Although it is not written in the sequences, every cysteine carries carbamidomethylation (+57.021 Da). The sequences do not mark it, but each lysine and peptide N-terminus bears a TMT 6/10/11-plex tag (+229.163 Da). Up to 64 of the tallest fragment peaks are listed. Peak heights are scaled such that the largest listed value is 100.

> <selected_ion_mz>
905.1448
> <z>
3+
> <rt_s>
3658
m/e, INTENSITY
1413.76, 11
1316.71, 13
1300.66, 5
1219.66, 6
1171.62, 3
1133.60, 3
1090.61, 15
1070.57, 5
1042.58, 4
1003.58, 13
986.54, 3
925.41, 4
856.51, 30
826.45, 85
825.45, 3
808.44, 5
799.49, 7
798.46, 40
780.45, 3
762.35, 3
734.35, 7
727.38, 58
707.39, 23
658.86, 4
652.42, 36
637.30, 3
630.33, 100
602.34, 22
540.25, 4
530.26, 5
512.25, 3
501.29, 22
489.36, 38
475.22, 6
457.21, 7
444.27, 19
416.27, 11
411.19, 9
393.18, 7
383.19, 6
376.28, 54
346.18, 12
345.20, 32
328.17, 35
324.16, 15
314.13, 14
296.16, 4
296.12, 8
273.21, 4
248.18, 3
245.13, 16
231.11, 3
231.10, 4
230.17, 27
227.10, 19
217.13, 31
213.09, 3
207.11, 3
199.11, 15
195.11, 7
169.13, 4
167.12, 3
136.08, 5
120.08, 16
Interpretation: DVGEPVPFTEPPESFGFYIK
Match probability: 99%
Close rivals: n/a
Calculated monoisotopic mass: 2712.4093 Da
Bonds covered: 18 of 19
Observed mass: 2712.413 Da
Order taken from the database: P7-F8
Ion assignments: 630.33 b_4, 826.45 b_6, 727.38 b_5, 376.28 y_1, 798.46 a_6, 489.36 y_2, 652.42 y_3, 328.17 int PFT-H2O, 345.20 b_1, 217.13 int PF-CO, 856.51 y_5, 230.17 whole tag, 707.39 y_10++, 602.34 a_4, 501.29 b_3, 444.27 b_2, 227.10 int EP, 245.13 int PF, 120.08 immonium F, 1090.61 y_7, 324.16 int EPP, 199.11 int EP-CO, 314.13 int PES, 1316.71 y_9, 1003.58 y_6, 346.18 int PFT, 416.27 a_2, 1413.76 y_10, 411.19 int PPES, 296.12 int PES-H2O, 799.49 y_4, 195.11 int PP, 475.22 int PFTE, 1219.66 y_8, 383.19 int VGEP, 1300.66 b_10, 136.08 immonium Y, 1070.57 b_8, 808.44 b_6-H2O, 231.10 int TE, 1042.58 a_8, 658.86 y_9++, 167.12 int PP-CO, 1171.62 b_9, 213.09 int TE-H2O

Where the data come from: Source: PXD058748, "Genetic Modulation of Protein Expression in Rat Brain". The sample was taken from Rattus norvegicus. Experimental condition: material: whole brain. Proteins were subjected to digestion with trypsin. Instrument: Orbitrap Fusion; fragmentation: HCD.